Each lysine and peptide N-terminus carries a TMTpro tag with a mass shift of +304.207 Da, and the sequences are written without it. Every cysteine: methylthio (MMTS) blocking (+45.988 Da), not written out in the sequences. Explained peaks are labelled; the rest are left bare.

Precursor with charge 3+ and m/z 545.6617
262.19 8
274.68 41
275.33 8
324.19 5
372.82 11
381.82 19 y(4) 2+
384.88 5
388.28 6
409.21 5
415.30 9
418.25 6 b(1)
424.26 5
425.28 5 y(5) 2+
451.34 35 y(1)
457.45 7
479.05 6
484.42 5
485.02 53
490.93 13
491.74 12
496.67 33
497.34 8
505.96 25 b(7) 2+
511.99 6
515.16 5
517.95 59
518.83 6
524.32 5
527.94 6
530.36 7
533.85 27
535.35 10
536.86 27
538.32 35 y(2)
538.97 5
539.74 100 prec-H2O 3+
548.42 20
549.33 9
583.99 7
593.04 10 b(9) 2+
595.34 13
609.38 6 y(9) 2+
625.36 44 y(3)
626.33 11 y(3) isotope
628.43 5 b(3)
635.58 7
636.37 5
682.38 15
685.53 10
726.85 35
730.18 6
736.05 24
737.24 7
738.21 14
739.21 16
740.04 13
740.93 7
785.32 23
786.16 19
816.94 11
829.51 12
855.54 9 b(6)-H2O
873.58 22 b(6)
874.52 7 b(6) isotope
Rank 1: LPISASHSSK
How sure: 0.99
Runners-up: none
Formula: C60[13C]14H125N15[15N]4O21
Precursor error: -1.0 ppm
Intensity explained: 33%
Protein: Nuclear pore complex protein Nup98-Nup96 (NUP98, P52948)
Observed mass: 1633.963 Da

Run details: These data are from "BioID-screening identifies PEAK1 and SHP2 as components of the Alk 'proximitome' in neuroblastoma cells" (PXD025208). organism=Homo sapiens. Conditions of this sample: strain: neuroblastoma cell line expressing inducible ALK-BirA*; material: cells; extract: streptavidin pull-down of biotinylated proteins. The proteins underwent trypsin digestion. Instrument: Orbitrap Fusion Lumos, CID. Fragment masses are of low resolution, good to about 0.5 m/z.